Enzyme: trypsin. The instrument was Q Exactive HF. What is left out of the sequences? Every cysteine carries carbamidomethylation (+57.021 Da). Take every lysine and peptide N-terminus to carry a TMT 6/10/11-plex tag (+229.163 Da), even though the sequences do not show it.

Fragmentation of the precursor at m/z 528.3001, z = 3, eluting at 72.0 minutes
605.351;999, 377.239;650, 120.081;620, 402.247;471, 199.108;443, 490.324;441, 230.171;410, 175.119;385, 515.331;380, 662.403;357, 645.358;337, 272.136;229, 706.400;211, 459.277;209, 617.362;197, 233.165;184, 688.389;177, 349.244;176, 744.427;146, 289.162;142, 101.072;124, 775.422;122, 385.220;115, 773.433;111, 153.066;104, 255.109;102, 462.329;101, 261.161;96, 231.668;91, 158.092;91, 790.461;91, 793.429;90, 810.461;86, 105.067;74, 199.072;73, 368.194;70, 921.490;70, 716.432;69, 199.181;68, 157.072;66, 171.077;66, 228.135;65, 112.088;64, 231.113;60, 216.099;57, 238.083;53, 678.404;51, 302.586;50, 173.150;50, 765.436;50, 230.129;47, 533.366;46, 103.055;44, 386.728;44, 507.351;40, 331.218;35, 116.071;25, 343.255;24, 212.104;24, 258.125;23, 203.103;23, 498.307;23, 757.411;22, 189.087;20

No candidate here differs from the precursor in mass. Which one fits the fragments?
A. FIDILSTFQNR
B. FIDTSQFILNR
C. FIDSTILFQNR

Choice B (FIDTSQFILNR). Matched b and y ions per candidate: 5 for A, 12 for B and 7 for C.

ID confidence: 0.99
Assignments: {"101.072": "immonium Q", "112.088": "immonium R-NH3", "120.081": "immonium F", "158.092": "y1-NH3", "171.077": "int TS-H2O", "175.119": "y1", "189.087": "int TS", "216.099": "int SQ", "228.135": "int LN", "230.171": "intact tag", "233.165": "int FI-CO", "261.161": "int FI", "272.136": "y2-NH3", "289.162": "y2", "349.244": "a1", "377.239": "b1", "385.220": "y3-NH3", "402.247": "y3", "462.329": "a2", "490.324": "b2", "498.307": "y4-NH3", "515.331": "y4", "605.351": "b3", "662.403": "y5", "678.404": "a4", "688.389": "b4-H2O", "706.400": "b4", "765.436": "a5", "773.433": "y6-NH3", "775.422": "b5-H2O", "790.461": "y6", "793.429": "b5", "921.490": "b6"}